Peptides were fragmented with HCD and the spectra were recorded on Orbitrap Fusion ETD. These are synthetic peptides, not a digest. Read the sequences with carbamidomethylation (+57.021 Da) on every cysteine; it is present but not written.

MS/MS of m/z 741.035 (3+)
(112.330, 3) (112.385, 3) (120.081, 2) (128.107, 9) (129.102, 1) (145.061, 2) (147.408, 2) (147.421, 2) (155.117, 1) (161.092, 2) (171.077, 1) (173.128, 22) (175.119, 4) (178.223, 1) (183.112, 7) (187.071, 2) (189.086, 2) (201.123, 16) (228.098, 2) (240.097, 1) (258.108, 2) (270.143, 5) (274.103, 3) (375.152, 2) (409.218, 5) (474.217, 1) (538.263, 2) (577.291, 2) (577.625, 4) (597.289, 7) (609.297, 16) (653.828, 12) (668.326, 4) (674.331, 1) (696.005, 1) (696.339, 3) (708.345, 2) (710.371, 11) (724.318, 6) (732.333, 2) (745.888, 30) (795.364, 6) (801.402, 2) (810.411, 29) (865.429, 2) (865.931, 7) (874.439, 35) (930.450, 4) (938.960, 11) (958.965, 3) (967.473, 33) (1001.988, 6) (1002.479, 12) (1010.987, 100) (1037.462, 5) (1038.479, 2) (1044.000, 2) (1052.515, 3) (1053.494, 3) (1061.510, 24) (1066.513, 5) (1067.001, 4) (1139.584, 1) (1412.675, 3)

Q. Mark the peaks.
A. 175.119 y(1)+; 409.218 y(3)+; 538.263 y(4)+; 609.297 y(5)+; 724.318 y(6)+; 795.364 y(7)+; 1037.462 y(10)+; 597.289 y(11)++; 653.828 y(12)++; 710.371 y(13)++; 745.888 y(14)++; 810.411 y(15)++; 874.439 y(16)++; 938.960 y(17)++; 967.473 y(18)++; 1010.987 y(19)++; 674.331 y(19)+++; 1061.510 y(20)++; 201.123 b(2)+; 474.217 b(5)+; 801.402 y(15)-H2O++; 865.429 y(16)-H2O++; 865.931 y(16)-NH3++; 930.450 y(17)-NH3++; 958.965 y(18)-NH3++; 1001.988 y(19)-H2O++; 1002.479 y(19)-NH3++; 1052.515 y(20)-H2O++; 183.112 b(2)-H2O+; 270.143 b(3)-H2O+; 173.128 a(2)+; 145.061 SG internal; 161.092 TS-CO internal; 171.077 TS-H2O internal; 187.071 GE internal; 189.086 TS internal; 240.097 EQ-H2O internal; 258.108 EQ internal; 274.103 SGE internal; 375.152 TSGE internal; 120.081 immonium F; 1038.479 y(10)+ isotope

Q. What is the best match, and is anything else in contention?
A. VTSGEQEAILRGNAADAESFR
Confidence: near certain, 99%